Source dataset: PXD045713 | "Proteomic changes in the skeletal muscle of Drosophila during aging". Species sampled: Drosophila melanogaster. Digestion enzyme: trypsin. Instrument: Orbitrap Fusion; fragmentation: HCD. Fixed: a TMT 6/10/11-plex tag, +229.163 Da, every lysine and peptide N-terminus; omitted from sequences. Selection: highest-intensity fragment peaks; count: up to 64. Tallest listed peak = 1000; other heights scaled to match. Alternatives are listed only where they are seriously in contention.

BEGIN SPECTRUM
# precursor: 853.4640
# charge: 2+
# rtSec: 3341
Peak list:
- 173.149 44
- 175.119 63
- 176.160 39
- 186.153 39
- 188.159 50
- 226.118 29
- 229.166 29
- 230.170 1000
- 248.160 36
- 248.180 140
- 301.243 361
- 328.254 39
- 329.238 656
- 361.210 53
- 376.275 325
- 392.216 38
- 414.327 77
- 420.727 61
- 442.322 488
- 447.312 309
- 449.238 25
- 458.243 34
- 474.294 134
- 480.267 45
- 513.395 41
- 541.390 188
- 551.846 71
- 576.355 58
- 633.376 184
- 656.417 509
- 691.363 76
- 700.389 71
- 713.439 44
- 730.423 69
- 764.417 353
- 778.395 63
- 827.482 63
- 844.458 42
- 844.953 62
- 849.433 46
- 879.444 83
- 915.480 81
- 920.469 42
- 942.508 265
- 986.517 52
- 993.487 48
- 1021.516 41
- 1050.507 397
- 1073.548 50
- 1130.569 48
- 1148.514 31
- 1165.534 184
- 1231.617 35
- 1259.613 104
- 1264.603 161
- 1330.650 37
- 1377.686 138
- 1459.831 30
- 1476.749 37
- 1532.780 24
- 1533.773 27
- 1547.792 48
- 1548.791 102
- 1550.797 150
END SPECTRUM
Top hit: VIVDGNDMGEAK 99%
Modified residues: only the fixed ones
Calculated mass: 1704.9122 Da
Explained intensity: 77%
Bonds covered: 11 of 11
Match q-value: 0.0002
Species: Drosophila melanogaster
Fragment ions:
whole tag 230.17
a1 301.24
b1 329.24
y1 376.28
a2 414.33
b2 442.32
y2 447.31
a3 513.40
b3 541.39
y3 576.36
y4 633.38
b4 656.42
b5 713.44
y5 764.42
b6 827.48
precursor-H2O++ 844.46
precursor-NH3++ 844.95
y6 879.44
b7 942.51
y7 993.49
y8 1050.51
b8 1073.55
b9 1130.57
y9-NH3 1148.51
y9 1165.53
a10 1231.62
b10 1259.61
y10 1264.60
b11 1330.65
y11 1377.69